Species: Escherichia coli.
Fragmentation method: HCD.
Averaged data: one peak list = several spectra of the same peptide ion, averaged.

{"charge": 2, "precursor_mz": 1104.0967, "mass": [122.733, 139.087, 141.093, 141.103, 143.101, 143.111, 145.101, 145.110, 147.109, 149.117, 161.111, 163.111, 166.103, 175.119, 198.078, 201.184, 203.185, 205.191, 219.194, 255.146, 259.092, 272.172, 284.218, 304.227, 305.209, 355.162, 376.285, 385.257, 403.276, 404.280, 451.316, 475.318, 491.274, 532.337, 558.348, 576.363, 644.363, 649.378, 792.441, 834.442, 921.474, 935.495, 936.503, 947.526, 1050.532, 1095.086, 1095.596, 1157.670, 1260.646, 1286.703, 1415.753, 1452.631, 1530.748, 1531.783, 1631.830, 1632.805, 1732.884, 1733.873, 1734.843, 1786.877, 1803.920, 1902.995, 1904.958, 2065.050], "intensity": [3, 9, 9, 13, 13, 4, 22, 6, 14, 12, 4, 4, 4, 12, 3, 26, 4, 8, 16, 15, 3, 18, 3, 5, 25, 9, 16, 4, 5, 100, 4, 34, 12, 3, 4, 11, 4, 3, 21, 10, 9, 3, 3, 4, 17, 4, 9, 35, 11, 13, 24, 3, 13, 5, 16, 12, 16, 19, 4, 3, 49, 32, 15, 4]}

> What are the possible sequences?
1) [+304.2054]-VATTDEEPILGQTYLPR (99%)

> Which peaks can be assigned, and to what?
175.119 = y1 +R | 272.172 = y2 +P | 385.257 = y3 +L | 649.378 = y5 +TY | 834.442 = y7 +GQ | 947.526 = y8 +L | 1157.670 = y10 +PI | 1286.703 = y11 +E | 1415.753 = y12 +E | 1530.748 = y13 +D | 1631.830 = y14 +T | 1732.884 = y15 +T | 1803.920 = y16 +A | 404.280 = b1 +[+304.2054]-V | 475.318 = b2 +A | 576.363 = b3 +T | 792.441 = b5 +TD | 921.474 = b6 +E | 1050.532 = b7 +E | 1260.646 = b9 +PI | 255.146 = y2-NH3 | 1786.877 = y16-NH3 | 558.348 = b3-H2O | 376.285 = a1 | 1095.086 = precursor-H2O²⁺ | 1095.596 = precursor-NH3²⁺ | 259.092 = internal EE | 305.209 = cleaved tag | 1733.873 = y15+i

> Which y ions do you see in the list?
y1, y2, y3, y5, y7, y8, y10, y11, y12, y13, y14, y15 and y16.

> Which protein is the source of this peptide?
Sulfite reductase [NADPH] hemoprotein beta-component (cysI, P17846), residues 198 to 214.